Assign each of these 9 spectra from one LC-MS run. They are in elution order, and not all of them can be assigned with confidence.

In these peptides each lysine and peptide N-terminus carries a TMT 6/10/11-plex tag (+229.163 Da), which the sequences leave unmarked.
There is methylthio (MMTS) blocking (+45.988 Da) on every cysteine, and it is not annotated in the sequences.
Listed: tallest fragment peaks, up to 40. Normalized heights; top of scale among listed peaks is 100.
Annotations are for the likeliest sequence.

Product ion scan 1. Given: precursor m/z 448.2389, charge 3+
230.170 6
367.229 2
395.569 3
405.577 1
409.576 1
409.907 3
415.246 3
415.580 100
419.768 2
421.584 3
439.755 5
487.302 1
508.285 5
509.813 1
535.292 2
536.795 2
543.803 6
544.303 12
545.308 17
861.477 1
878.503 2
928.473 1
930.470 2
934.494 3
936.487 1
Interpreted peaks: none made
Best candidate: unassigned
Neutral mass: 1341.695 Da

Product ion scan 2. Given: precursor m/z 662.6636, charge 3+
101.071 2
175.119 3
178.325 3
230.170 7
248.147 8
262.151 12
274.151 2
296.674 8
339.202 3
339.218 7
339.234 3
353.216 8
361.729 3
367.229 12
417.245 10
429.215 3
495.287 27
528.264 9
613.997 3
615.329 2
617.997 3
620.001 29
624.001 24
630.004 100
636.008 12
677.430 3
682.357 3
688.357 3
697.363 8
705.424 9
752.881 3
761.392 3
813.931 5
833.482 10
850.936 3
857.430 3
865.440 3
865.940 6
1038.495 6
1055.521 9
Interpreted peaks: 175.12 y1 +R, 262.15 y2 +S, 274.15 y4(2+) +RE, 367.23 b1 +H, 495.29 b2 +Q, 248.15 b2(2+), 296.67 b3(2+) +P, 705.42 b4 +L, 353.22 b4(2+), 833.48 b5 +Q, 417.25 b5(2+), 429.22 y8-98(2+), 1055.52 y10-98, 528.26 y10-98(2+), 697.36 y13-98(2+), 761.39 y14-98(2+), 813.93 b13-98(2+), 339.23 a1, 677.43 a4, 630.00 p-98(3+), 339.20 internal QPL, 101.07 immonium Q, 230.17 whole tag
Best candidate: HQPLQPTGPSS(+79.97)RESR
Confidence: 0.50
Competing matches: HQPLQPTGPS(+79.97)SRESR 0.45
The site of the modification is ambiguous.
Neutral mass: 1984.969 Da

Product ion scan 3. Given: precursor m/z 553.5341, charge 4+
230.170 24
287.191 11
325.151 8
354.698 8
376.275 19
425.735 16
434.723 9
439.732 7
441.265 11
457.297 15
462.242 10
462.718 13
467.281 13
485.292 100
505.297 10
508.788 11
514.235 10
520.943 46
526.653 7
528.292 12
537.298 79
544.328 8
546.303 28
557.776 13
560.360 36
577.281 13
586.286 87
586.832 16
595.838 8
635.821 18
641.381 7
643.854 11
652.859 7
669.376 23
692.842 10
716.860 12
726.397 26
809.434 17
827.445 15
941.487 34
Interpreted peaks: 376.28 y1 +K, 560.36 y3 +PS, 557.78 y8(2+), 586.29 y9(2+) +G, 635.82 y10(2+) +V, 692.84 y11(2+) +N, 287.19 b1 +G, 485.29 b3 +PT, 669.38 b5 +PS, 726.40 b6 +G, 827.45 b7 +T, 941.49 b8 +N, 508.79 y8-98(2+), 537.30 y9-98(2+), 577.28 y9-18(2+), 586.83 y10-98(2+), 643.85 y11-98(2+), 467.28 b3-18, 809.43 b7-18, 457.30 a3, 641.38 a5, 230.17 whole tag
Best candidate: GPTPSGTNVGSSGRS(+79.97)PSK
Confidence: 0.80
Competing matches: GPTPSGTNVGSS(+79.97)GRSPSK 0.10; GPTPSGTNVGS(+79.97)SGRSPSK 0.05
The site of the modification is ambiguous.
Neutral mass: 2210.107 Da

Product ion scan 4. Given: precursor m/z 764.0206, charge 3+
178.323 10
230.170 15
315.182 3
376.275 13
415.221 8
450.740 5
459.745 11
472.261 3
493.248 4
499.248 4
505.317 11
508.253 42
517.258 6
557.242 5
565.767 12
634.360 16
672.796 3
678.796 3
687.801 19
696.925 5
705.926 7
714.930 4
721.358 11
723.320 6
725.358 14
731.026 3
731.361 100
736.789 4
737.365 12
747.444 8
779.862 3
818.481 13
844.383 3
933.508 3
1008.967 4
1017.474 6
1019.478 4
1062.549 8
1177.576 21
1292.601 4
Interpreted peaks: none made
Best candidate: no confident match
Neutral mass: 2289.040 Da

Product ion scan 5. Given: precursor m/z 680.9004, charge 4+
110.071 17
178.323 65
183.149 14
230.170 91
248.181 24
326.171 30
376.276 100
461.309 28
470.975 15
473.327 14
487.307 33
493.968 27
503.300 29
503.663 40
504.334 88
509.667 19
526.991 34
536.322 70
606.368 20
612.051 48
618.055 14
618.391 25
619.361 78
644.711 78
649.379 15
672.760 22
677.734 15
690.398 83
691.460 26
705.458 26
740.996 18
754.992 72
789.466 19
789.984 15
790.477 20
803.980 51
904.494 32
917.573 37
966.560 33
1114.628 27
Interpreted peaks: 376.28 y1 +K, 504.33 y2 +Q, 619.36 y3 +D, 690.40 y4 +A, 789.47 y5 +V, 904.49 y6 +N(+0.98), 1114.63 y8 +PL, 649.38 b5(2+), 503.30 b7(3+) +PI, 803.98 b8(2+) +V, 536.32 b8(3+), 606.37 b10(3+) +PL, 966.56 b11(2+) +N(+0.98), 644.71 b11(3+), 677.73 b12(3+) +V, 487.31 y2-17, 705.46 b7-98(2+), 754.99 b8-98(2+), 917.57 b11-98(2+), 326.17 internal PLN(+0.98), 230.17 whole tag
Best candidate: KES(+79.97)KGPIVPLN(+0.98)VADQK
Confidence: 0.90
Competing matches: none found
PTMs: phosphorylation on S3 and deamidation on N11
Neutral mass: 2719.572 Da

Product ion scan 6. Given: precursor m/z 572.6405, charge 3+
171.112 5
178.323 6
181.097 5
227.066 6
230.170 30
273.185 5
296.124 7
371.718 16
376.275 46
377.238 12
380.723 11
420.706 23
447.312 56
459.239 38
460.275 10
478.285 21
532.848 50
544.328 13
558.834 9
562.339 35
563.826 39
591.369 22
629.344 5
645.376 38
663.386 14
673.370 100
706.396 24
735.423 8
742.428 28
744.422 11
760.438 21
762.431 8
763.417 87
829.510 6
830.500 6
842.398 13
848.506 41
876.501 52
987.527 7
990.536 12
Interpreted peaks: 376.28 y1 +K, 447.31 y2 +A, 562.34 y3 +D, 420.71 y5(2+) +PT(+79.97), 377.24 b1 +F, 478.29 b2 +T, 591.37 b3 +I, 762.43 b5 +NG, 544.33 y3-18, 645.38 y4-98, 742.43 y5-98, 371.72 y5-98(2+), 460.28 b2-18, 744.42 b5-18, 230.17 whole tag
Best candidate: FTINGLPT(+79.97)DAK picked at isotope +1
Confidence: 0.90
Competing matches: FT(+79.97)INGLPTDAK picked at isotope +1 0.05
The site of the modification is ambiguous.
PTMs: phosphorylation on T8
Neutral mass: 1714.900 Da (M+1 peak)

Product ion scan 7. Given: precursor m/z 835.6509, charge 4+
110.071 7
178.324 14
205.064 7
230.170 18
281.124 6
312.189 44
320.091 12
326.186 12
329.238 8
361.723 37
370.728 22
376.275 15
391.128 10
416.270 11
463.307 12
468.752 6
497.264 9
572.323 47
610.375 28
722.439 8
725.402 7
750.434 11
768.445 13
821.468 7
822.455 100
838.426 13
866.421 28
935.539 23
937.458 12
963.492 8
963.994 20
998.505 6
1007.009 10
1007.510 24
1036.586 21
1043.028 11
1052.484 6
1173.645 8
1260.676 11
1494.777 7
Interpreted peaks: 376.28 y1 +K, 463.31 y2 +S, 610.38 y3 +F, 725.40 y4 +D, 822.46 y5 +P, 935.54 y6 +L, 1036.59 y7 +T, 1173.65 y8 +H, 1260.68 y9 +S, 1494.78 y11 +SF, 963.49 y16(2+), 1007.01 y17(2+) +S, 329.24 b1 +V, 416.27 b2 +S, 866.42 b6, 937.46 b7 +A, 1052.48 b8 +N(+0.98), 572.32 b4-98, 768.45 b6-98, 838.43 a6, 205.06 internal GM(+15.99), 312.19 internal TLP, 320.09 internal N(+0.98)GM(+15.99), 391.13 internal AN(+0.98)GM(+15.99), 110.07 immonium H, 230.17 whole tag, 1007.51 y17(2+)+i
Best candidate: VSSS(+79.97)PVAN(+0.98)GM(+15.99)ASGSSTVSFSHTLPDFSK
Confidence: 0.85
Competing matches: none of these 0.15
PTMs: phosphorylation on S4, deamidation on N8 and oxidation on M10
Neutral mass: 3338.574 Da

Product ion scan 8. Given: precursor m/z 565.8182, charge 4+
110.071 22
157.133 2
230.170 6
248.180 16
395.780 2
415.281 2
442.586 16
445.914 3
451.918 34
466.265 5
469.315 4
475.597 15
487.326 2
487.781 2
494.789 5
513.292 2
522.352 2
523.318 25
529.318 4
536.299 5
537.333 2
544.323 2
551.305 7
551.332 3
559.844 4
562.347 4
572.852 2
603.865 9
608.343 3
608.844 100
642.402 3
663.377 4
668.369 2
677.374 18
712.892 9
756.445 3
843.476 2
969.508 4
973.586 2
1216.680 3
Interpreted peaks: 395.78 y3(2+) +KGK, 469.32 y4(2+) +F, 562.35 y6(2+) +GE, 529.32 b3 +VEA, 642.40 b4 +L, 756.45 b5 +N, 843.48 b6 +S, 603.87 y7-98(2+), 230.17 whole tag
Best candidate: VEALNSLT(+79.97)GEFKGK
Confidence: 0.90
Competing matches: none found
PTMs: phosphorylation on T8
Neutral mass: 2259.244 Da

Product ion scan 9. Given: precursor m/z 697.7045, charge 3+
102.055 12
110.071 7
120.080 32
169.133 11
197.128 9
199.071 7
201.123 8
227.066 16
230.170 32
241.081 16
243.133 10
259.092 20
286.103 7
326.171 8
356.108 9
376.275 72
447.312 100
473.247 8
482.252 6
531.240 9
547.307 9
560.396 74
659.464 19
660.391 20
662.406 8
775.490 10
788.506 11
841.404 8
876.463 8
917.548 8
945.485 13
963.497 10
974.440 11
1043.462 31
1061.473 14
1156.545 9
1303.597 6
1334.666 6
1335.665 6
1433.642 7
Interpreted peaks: 376.28 y1 +K, 447.31 y2 +A, 560.40 y3 +L, 659.46 y4 +V, 788.51 y5 +Q(+0.98), 917.55 y6 +E, 974.44 b6, 1061.47 b7 +S, 1303.60 b9 +LE, 547.31 b3-98, 660.39 b4-98, 841.40 b5-18, 876.46 b6-98, 963.50 b7-98, 1043.46 b7-18, 1156.55 b8-18, 1334.67 b10-98, 201.12 internal SL, 241.08 internal EQ(+0.98)-18, 243.13 internal LE, 259.09 internal EQ(+0.98), 102.06 immonium E, 120.08 immonium F, 230.17 whole tag, 1335.67 b10-98+i
Best candidate: FTS(+79.97)ITDSLEQ(+0.98)VLAK
Confidence: 0.90
Competing matches: none found
PTMs: phosphorylation on S3 and deamidation on Q10
Neutral mass: 2090.092 Da

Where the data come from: Organism: Mus musculus. Recorded for this sample: strain: C57BL/6J; material: quadriceps muscle; extract: TiO2 phosphopeptide enrichment (acetyl-lysine flow-through); sex: female; mixed groups: young, aged, aged + Corylin, pooled reference. The proteins had been digested by trypsin. The experiment used Orbitrap Fusion Lumos as its mass spectrometer.